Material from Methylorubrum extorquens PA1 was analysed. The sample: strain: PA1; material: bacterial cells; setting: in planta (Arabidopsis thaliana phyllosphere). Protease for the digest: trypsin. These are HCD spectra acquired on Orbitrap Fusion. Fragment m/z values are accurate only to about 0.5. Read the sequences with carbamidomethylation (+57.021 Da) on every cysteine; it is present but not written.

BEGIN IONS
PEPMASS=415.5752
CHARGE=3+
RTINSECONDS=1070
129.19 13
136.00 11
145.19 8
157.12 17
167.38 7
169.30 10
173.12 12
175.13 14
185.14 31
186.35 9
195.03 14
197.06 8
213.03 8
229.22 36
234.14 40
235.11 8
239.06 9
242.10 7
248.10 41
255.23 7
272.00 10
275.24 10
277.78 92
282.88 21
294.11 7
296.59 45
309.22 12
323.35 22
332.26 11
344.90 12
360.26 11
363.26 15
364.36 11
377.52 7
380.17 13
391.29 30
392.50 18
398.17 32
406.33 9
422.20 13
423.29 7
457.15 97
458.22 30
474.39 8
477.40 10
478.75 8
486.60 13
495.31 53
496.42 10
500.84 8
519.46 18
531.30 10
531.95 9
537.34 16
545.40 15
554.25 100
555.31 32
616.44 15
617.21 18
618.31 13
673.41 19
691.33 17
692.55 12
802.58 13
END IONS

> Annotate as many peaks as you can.
y1 175.13
y3 360.26
y4 457.15
y4^2 229.22
y5 554.25
y5^2 277.78
b2 173.12
b4 398.17
b5 495.31
b5^2 248.10
b6^2 296.59
b7 691.33
b10^2 478.75
b4-H2O 380.17
y4 isotope 458.22
b5 isotope 496.42
y5 isotope 555.31

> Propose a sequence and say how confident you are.
TAKPPPVPPANR
Confidence in the match: 99%
Runners-up: n/a

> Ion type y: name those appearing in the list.
y1, y3, y4 and y5.